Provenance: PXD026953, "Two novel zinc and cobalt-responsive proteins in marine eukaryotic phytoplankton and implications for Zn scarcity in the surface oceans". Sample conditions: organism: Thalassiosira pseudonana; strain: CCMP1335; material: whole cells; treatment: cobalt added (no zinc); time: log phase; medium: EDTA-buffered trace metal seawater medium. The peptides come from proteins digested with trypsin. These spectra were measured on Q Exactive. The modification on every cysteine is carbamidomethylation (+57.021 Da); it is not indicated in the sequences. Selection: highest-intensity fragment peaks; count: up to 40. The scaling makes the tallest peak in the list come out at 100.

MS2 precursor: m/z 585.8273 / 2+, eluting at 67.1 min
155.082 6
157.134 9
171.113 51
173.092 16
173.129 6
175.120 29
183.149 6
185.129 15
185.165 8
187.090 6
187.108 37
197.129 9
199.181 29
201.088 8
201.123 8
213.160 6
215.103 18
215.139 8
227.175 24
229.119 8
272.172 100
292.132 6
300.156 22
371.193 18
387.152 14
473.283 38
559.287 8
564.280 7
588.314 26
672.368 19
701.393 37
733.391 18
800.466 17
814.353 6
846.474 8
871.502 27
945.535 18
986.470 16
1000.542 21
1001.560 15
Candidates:
* AVEAVLDQGLR	0.99
Mods: none
Formula: C50H87N15O17
Calculated monoisotopic mass: 1169.6404 Da
Mass error: -0.3 ppm
Intensity explained: 38%
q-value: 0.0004
Residues the ladder does not order: A1-V2, Q8-L10
Annotated peaks: 175.12: y1+, 473.28: y4+, 588.31: y5+, 701.39: y6+, 800.47: y7+, 871.50: y8+, 1000.54: y9+, 171.11: b2+, 300.16: b3+, 371.19: b4+